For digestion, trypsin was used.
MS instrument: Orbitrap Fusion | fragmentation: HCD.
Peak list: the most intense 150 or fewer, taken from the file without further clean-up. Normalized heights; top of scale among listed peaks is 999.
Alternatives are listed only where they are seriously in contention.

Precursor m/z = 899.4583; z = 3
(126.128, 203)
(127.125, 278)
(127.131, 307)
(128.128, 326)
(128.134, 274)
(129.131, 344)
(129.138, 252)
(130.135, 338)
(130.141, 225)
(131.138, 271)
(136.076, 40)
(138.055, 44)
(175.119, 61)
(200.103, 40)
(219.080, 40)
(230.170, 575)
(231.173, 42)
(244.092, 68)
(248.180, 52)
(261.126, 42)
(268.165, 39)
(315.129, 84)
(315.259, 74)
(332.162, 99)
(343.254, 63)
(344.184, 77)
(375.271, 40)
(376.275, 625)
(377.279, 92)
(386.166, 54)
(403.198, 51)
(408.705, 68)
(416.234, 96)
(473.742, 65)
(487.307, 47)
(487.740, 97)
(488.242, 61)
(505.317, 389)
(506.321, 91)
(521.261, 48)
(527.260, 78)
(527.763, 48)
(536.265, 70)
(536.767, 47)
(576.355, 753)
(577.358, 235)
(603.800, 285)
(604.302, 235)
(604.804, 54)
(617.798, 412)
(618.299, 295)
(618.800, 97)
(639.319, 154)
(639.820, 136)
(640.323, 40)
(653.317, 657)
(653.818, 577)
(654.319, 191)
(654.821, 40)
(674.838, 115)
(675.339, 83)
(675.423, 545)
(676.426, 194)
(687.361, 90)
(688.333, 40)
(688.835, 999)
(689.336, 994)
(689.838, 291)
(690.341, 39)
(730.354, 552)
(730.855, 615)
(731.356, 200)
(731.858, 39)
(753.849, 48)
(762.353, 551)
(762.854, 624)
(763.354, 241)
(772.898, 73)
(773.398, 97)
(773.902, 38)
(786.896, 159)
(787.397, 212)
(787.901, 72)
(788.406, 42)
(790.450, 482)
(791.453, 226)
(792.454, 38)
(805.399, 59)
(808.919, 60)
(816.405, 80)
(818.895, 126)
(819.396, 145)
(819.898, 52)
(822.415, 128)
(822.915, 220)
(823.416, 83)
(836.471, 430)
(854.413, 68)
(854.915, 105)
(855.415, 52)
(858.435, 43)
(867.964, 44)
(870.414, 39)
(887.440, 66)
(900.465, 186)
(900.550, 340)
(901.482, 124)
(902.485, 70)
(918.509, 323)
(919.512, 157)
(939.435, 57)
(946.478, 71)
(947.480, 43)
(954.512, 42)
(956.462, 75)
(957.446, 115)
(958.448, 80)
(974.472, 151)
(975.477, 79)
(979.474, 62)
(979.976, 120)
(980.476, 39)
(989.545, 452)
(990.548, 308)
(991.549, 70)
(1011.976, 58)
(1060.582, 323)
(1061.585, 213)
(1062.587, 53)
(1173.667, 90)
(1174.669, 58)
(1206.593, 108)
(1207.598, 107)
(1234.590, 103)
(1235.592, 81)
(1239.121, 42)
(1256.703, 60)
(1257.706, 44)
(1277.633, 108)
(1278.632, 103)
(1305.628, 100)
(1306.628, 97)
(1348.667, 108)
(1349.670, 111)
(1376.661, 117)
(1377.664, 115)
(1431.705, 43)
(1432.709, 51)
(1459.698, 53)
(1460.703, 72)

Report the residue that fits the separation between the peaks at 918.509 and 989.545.
Gap of 71.036 observed, consistent with residue mass 71.037 for alanine (A).

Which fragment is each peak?
  126.128 tag reporter
  127.125 tag reporter
  127.131 tag reporter
  128.128 tag reporter
  128.134 tag reporter
  129.131 tag reporter
  129.138 tag reporter
  130.135 tag reporter
  130.141 tag reporter
  131.138 tag reporter
  136.076 immonium Y
  200.103 int. AQ
  219.080 int. AM[+15.9949]
  230.170 tag ion
  231.173 tag ion isotope
  244.092 int. QD
  261.126 int. PY
  315.129 int. AQD
  332.162 int. PYA
  344.184 b(4)^2
  376.275 y(1)
  377.279 y(1) isotope
  386.166 int. AAQD
  403.198 int. PYAA
  408.705 b(5)^2
  416.234 b(2)
  487.307 y(2)-18
  487.740 b(7)^2
  488.242 b(7)^2 isotope
  505.317 y(2)
  506.321 y(2) isotope
  527.260 b(8)-18^2
  527.763 b(8)-18^2 isotope
  536.265 b(8)^2
  536.767 b(8)^2 isotope
  576.355 y(3)
  577.358 y(3) isotope
  617.798 b(9)^2
  618.299 b(9)^2 isotope
  618.800 b(9)^2 2nd isotope
  653.317 b(10)^2
  653.818 b(10)^2 isotope
  654.319 b(10)^2 2nd isotope
  654.821 b(10)^2 3rd isotope
  675.423 y(4)
  676.426 y(4) isotope
  687.361 b(4)
  688.835 b(11)^2
  689.336 b(11)^2 isotope
  689.838 b(11)^2 2nd isotope
  690.341 b(11)^2 3rd isotope
  762.353 b(12)^2
  762.854 b(12)^2 isotope
  763.354 b(12)^2 2nd isotope
  788.406 a(5)
  790.450 y(5)
  791.453 y(5) isotope
  792.454 y(5) 2nd isotope
  816.405 b(5)
  818.895 b(13)^2
  819.396 b(13)^2 isotope
  819.898 b(13)^2 2nd isotope
  854.413 b(14)^2
  854.915 b(14)^2 isotope
  855.415 b(14)^2 2nd isotope
  870.414 b(6)-17
  887.440 b(6)
  901.482 y(6)-17
  902.485 y(6)-17 isotope
  918.509 y(6)
  919.512 y(6) isotope
  946.478 a(7)
  947.480 a(7) isotope
  956.462 b(7)-18
  957.446 b(7)-17
  958.448 b(7)-17 isotope
  974.472 b(7)
  975.477 b(7) isotope
  989.545 y(7)
  990.548 y(7) isotope
  991.549 y(7) 2nd isotope
  1060.582 y(8)
  1061.585 y(8) isotope
  1062.587 y(8) 2nd isotope
  1173.667 y(9)
  1174.669 y(9) isotope
  1206.593 a(9)
  1207.598 a(9) isotope
  1234.590 b(9)
  1235.592 b(9) isotope
  1256.703 y(10)-64
  1257.706 y(10)-64 isotope
  1277.633 a(10)
  1278.632 a(10) isotope
  1305.628 b(10)
  1306.628 b(10) isotope
  1348.667 a(11)
  1349.670 a(11) isotope
  1376.661 b(11)
  1377.664 b(11) isotope
  1459.698 b(12)-64
  1460.703 b(12)-64 isotope

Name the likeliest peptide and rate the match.
[+229.1629]-ADRDEASPYAAM[+15.9949]LAAQDVAEK[+229.1629] (almost certain, 99%)